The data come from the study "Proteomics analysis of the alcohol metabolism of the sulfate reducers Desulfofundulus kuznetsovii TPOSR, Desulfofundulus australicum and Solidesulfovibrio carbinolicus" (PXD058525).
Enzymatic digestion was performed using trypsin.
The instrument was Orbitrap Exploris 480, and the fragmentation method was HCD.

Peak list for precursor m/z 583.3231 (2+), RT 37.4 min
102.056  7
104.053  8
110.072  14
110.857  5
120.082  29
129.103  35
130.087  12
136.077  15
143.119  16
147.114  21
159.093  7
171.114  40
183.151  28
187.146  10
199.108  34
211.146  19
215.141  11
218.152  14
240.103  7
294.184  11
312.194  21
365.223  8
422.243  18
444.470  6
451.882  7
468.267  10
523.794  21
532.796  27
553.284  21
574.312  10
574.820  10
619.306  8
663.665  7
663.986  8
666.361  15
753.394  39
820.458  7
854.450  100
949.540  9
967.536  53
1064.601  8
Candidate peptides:
1. TPLTSIMGFAK, probability 99%
Elemental formula: C53H88N12O15S; Theoretical neutral mass: 1164.6213 Da; Bonds covered: 10 of 10; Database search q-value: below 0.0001; Neutral mass: 1164.632 Da; Residues the ladder does not order: none
Annotation:
102.056  7 unknown
104.053  8 M immonium
110.072  14 unknown
110.857  5 unknown
120.082  29 F immonium
129.103  35 y1-H2O
130.087  12 y1-NH3
136.077  15 unknown
143.119  16 unknown
147.114  21 y1
159.093  7 unknown
171.114  40 a2
183.151  28 int PL-CO
187.146  10 int LT-CO
199.108  34 b2
211.146  19 int PL
215.141  11 int LT
218.152  14 y2
240.103  7 unknown
294.184  11 b3-H2O
312.194  21 b3
365.223  8 y3
422.243  18 y4
444.470  6 unknown
451.882  7 unknown
468.267  10 unknown
523.794  21 y10-H2O++
532.796  27 y10++
553.284  21 y5
574.312  10 precursor-H2O++
574.820  10 precursor-H2O++ 13C
619.306  8 unknown
663.665  7 unknown
663.986  8 unknown
666.361  15 y6
753.394  39 y7
820.458  7 unknown
854.450  100 y8
949.540  9 unknown
967.536  53 y9
1064.601  8 y10